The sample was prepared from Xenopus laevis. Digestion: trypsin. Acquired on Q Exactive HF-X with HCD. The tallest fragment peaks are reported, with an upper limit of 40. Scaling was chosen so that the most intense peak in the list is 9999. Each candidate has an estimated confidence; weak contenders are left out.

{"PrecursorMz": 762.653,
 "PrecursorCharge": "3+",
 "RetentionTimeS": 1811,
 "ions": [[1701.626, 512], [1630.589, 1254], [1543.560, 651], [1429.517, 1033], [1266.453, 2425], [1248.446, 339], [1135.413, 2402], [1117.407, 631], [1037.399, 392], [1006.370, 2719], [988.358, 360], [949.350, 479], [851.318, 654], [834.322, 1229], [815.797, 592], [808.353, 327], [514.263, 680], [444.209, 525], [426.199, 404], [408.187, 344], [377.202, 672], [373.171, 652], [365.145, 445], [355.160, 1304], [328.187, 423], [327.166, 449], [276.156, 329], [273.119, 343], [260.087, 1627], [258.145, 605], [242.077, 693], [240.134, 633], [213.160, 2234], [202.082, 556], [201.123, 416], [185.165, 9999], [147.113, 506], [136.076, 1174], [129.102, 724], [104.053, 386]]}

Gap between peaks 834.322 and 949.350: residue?
The difference is 115.028, which corresponds to aspartate (D), residue mass 115.027.

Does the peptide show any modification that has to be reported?
Yes. To be listed: carbamidomethylation on C15 and carbamidomethylation on C16.

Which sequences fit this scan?
VIDGSLASNYMEGDC[Carbamidomethyl]C[Carbamidomethyl]HTEK, firm, 99%

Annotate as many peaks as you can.
* 104.053 = immonium M
* 129.102 = y1-H2O
* 136.076 = immonium Y
* 147.113 = y1
* 185.165 = a2
* 201.123 = int(SL)
* 202.082 = int(SN)
* 213.160 = b2
* 242.077 = int(DGS-H2O)
* 258.145 = y2-H2O
* 260.087 = int(DGS)
* 273.119 = int(ASN)
* 276.156 = y2
* 328.187 = b3
* 365.145 = int(SNY)
* 373.171 = int(IDGS)
* 377.202 = y3
* 514.263 = y4
* 815.797 = y13²⁺
* 834.322 = y6
* 851.318 = y14²⁺
* 949.350 = y7
* 988.358 = y8-H2O
* 1006.370 = y8
* 1037.399 = y18²⁺
* 1117.407 = y9-H2O
* 1135.413 = y9
* 1248.446 = y10-H2O
* 1266.453 = y10
* 1429.517 = y11
* 1543.560 = y12
* 1630.589 = y13
* 1701.626 = y14

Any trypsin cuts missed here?
It has none.